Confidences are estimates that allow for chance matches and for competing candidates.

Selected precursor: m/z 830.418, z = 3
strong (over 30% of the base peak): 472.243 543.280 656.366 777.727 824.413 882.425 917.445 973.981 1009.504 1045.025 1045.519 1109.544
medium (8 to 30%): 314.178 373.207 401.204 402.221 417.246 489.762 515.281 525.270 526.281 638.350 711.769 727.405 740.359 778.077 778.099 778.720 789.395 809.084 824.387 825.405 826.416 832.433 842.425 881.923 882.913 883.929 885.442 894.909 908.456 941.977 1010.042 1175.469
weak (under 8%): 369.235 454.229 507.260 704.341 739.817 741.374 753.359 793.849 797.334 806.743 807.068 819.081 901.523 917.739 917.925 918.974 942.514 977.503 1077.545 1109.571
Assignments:
m/z 417.246: y4
m/z 977.503: y9
m/z 824.413: y15(2+)
m/z 881.923: y16(2+)
m/z 917.445: y17(2+)
m/z 973.981: y18(2+)
m/z 1009.504: y19(2+)
m/z 1045.025: y20(2+)
m/z 1109.544: y21(2+)
m/z 777.727: y22(3+)
m/z 806.743: y23(3+)
m/z 401.204: b4
m/z 472.243: b5
m/z 543.280: b6
m/z 656.366: b7
m/z 727.405: b8
m/z 842.425: b9
m/z 885.442: y17-CH4SO(2+)
m/z 1077.545: y21-CH4SO(2+)
m/z 454.229: b5-H2O
m/z 525.270: b6-H2O
m/z 638.350: b7-H2O
m/z 373.207: a4
m/z 515.281: a6
m/z 809.084: parent-CH4SO(3+)
m/z 1045.519: y20(2+)+i
Peptide matches:
- ASLEAAIADAEQRGEM[Oxidation]AVKDAQAK - 0.90
Molecular formula: C102H173N31O39S; Calculated monoisotopic mass: 2488.2228 Da; Matched intensity: 70%; Backbone bonds with an ion: 11 of 23; Order not fixed by the main ion series: A10-E15, M16-D20, A21-K24

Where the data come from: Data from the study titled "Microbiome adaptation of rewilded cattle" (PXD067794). Origin (species): Bos taurus. Recorded for this sample: material: feces; setting: rewilded free-ranging herd, forest and coastal foraging; extract: microbial cell protein, in-gel tryptic digest. Digestion protease: trypsin. The experiment used timsTOF Pro as its mass spectrometer.